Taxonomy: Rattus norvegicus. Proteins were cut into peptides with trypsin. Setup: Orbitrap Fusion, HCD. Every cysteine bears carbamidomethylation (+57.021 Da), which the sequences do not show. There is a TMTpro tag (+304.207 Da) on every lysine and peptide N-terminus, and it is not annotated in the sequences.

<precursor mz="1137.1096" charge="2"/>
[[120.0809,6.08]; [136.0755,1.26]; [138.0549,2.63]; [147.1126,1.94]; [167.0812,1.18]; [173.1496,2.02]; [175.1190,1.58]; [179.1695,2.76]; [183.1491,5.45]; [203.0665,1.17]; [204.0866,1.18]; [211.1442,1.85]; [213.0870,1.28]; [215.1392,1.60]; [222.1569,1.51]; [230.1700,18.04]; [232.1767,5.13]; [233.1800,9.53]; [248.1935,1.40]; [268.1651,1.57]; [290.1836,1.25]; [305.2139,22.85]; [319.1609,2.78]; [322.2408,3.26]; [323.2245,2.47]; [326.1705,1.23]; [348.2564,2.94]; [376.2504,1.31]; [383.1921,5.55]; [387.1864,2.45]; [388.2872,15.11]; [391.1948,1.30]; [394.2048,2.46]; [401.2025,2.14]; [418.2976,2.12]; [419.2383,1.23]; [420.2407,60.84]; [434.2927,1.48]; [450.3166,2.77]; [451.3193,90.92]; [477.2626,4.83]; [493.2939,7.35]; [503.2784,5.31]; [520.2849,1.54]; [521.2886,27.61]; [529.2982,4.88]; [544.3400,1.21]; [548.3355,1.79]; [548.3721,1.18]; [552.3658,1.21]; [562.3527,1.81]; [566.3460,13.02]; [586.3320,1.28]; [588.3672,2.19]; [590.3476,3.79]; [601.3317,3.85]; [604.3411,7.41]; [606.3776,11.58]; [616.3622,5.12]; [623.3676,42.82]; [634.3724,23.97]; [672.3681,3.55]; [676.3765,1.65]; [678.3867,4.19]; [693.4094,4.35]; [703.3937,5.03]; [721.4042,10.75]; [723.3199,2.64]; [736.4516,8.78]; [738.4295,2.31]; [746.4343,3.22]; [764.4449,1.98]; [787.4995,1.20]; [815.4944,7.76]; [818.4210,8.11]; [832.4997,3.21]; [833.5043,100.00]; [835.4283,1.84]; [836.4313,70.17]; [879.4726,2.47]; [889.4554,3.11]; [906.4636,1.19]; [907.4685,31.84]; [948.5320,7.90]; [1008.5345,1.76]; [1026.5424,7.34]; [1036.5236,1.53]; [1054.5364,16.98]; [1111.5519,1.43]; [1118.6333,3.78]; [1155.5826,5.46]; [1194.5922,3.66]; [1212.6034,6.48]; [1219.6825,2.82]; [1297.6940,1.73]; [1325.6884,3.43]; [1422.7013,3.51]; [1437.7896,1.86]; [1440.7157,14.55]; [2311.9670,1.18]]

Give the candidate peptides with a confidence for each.
DTLSDAFTGLDPLGDK
Certainty: almost certain, 99%

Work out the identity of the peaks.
{"y5": 833.5043, "y1": 451.3193, "b5": 836.4313, "b1": 420.2407, "y3": 623.3676, "b6": 907.4685, "b2": 521.2886, "b3": 634.3724, "whole tag": 305.2139, "b7": 1054.5364, "b11": 1440.7157, "y2": 566.3460, "a3": 606.3776, "b4": 721.4042, "y4": 736.4516, "b5-H2O": 818.4210, "y6": 948.5320, "y5-H2O": 815.4944, "a2": 493.2939, "a7": 1026.5424, "b9": 1212.6034, "immonium F": 120.0809, "internal-GLDP": 383.1921, "b8": 1155.5826, "internal-PL-CO": 183.1491, "b2-H2O": 503.2784, "b3-H2O": 616.3622, "b4-H2O": 703.3937, "a4": 693.4094, "y8": 1118.6333, "b9-H2O": 1194.5922, "b11-H2O": 1422.7013, "b10": 1325.6884, "b6-H2O": 889.4554, "y9": 1219.6825, "a6": 879.4726, "internal-LSDA": 387.1864, "y11": 1437.7896, "internal-PL": 211.1442, "y2-H2O": 548.3355, "a10": 1297.6940, "internal-TL": 215.1392, "internal-PLG": 268.1651, "b7-H2O": 1036.5236, "y1-NH3": 434.2927, "internal-DP": 213.0870, "internal-LDP": 326.1705, "internal-SD": 203.0665}

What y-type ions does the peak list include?
y1, y2, y3, y4, y5, y6, y8, y9 and y11.

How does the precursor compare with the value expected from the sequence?
Error -1.6 ppm vs. calculated m/z 1137.1115.

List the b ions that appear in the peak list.
b1, b2, b3, b4, b5, b6, b7, b8, b9, b10 and b11.

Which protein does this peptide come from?
Disabled homolog 2 (Dab2, O88797), residues 631 to 646.